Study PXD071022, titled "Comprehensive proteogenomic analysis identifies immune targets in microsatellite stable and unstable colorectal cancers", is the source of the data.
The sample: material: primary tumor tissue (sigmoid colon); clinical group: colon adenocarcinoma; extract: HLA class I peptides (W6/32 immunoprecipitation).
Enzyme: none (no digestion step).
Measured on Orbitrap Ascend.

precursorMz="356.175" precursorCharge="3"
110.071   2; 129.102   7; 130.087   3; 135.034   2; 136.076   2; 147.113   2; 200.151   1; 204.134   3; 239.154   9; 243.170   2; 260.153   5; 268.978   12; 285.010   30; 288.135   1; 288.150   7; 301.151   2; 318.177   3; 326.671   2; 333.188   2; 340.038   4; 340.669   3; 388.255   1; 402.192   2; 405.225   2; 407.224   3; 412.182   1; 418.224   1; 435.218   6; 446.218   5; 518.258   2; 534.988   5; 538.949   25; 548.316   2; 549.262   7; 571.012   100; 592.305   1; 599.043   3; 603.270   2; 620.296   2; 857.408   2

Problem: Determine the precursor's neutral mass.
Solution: The m/z less the proton mass (1.00728), all multiplied by 3, is 1065.503 Da.

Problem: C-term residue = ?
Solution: Residue: lysine (K).

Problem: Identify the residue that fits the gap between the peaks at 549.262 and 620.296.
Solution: A gap of 71.034 fits alanine (A), residue mass 71.037.

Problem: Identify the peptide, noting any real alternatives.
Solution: RMFNAENGK (secure)

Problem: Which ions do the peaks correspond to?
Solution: 129.102: y1-H2O, 130.087: y1-NH3, 147.113: y1, 204.134: y2, 260.153: a2, 288.150: b2, 301.151: y3-NH3, 318.177: y3, 407.224: a3, 435.218: b3, 518.258: y5, 549.262: b4, 592.305: a5, 603.270: b5-NH3, 620.296: b5

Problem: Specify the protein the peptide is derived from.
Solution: Transaldolase (TALDO1, P37837), residues 329 to 337.

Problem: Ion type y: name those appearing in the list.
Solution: y1, y2, y3 and y5.

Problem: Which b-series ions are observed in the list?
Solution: b2, b3, b4 and b5.

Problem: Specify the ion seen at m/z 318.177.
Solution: m/z 318.177 is due to y3, that is, the last 3 residues (NGK), charge 1+.